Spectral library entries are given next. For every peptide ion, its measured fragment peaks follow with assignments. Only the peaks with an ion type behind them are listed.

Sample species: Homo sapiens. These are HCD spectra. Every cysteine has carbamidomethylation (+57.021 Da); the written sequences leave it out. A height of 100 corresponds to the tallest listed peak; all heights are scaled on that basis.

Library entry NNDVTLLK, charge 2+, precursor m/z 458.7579
129.102	21	y1-H2O
130.086	29	y1-NH3
147.112	53	y1
187.143	5	int. TL-CO
201.097	4	a2
212.066	33	b2-NH3
215.139	9	int. TL
229.092	24	b2
230.077	5	int. ND
242.185	7	y2-H2O
260.196	58	y2
296.196	8	int. VTL-H2O
298.139	8	int. DVT-H2O
314.206	4	int. VTL
316.150	9	int. DVT
327.092	14	b3-NH3
328.221	4	int. TLL
344.119	10	b3
373.280	32	y3
429.234	8	int. DVTL
450.245	4	p-NH3^2
474.327	100	y4
573.396	66	y5
670.406	4	y6-H2O
688.422	72	y6
785.440	15	y7-NH3
802.464	24	y7
Confidence: very high

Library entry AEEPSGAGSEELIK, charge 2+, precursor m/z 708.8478
129.102	20	y1-H2O
130.086	14	y1-NH3
147.113	28	y1
157.097	17	int. PS-CO
173.092	73	a2
185.092	14	int. PS
201.087	100	b2
209.092	10	int. EP-H2O
224.103	5	int. PSG-H2O
227.102	6	int. EP
242.113	8	int. PSG
259.093	6	int. EE
260.197	13	y2
313.150	9	int. PSGA
330.129	12	b3
372.177	4	int. EEL
373.280	14	y3
484.313	4	y4-H2O
502.322	11	y4
544.284	46	y11^2
631.364	8	y5
718.395	11	y6
775.418	58	y7
846.454	20	y8
903.477	48	y9
990.508	67	y10
1069.546	7	y11-H2O
1087.560	82	y11
1198.582	6	y12-H2O
1216.603	7	y12
Confidence: very high

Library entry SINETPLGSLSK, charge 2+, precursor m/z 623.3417
129.103	6	y1-H2O
130.087	2	y1-NH3
147.113	3	y1
173.129	100	a2
201.124	29	b2
216.099	6	int. NE-CO
226.084	7	int. NE-H2O
234.147	4	y2
244.095	24	int. NE
268.166	3	int. PLG
315.167	10	b3
327.131	6	int. NET-H2O
345.142	16	int. NET
347.228	3	y3
351.214	3	y7^2
392.735	4	y8-H2O^2
444.210	4	b4
491.288	12	y5
545.255	3	b5
683.412	6	y7-H2O
701.422	92	y7
802.470	42	y8
931.513	15	y9
1027.551	11	y10-H2O
1028.540	6	y10-NH3
1045.558	62	y10
Confidence: very high

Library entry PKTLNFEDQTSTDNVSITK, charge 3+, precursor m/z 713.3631
120.082	99	imm. F
129.103	73	y1-H2O
130.087	13	y1-NH3
147.114	22	y1
187.145	18	int. TL-CO
215.141	17	int. TL
226.156	57	b2
230.151	16	y2-H2O
234.124	17	int. NF-CO
244.094	19	int. DQ
248.162	54	y2
249.125	56	int. FE-CO
262.121	13	int. NF
277.120	59	int. FE
327.204	11	b3
361.247	24	y3
392.148	11	int. FED
440.289	11	b4
448.280	78	y4
473.242	24	b8^2
537.303	11	b5-NH3
547.349	21	y5
661.392	47	y6
684.379	11	b6-NH3
701.407	21	b6
776.420	59	y7
830.453	20	b7
877.469	70	y8
945.474	27	b8
946.490	27	y9-H2O
947.470	11	y9-NH3
964.501	100	y9
1065.547	51	y10
1073.540	19	b9
Confidence: very high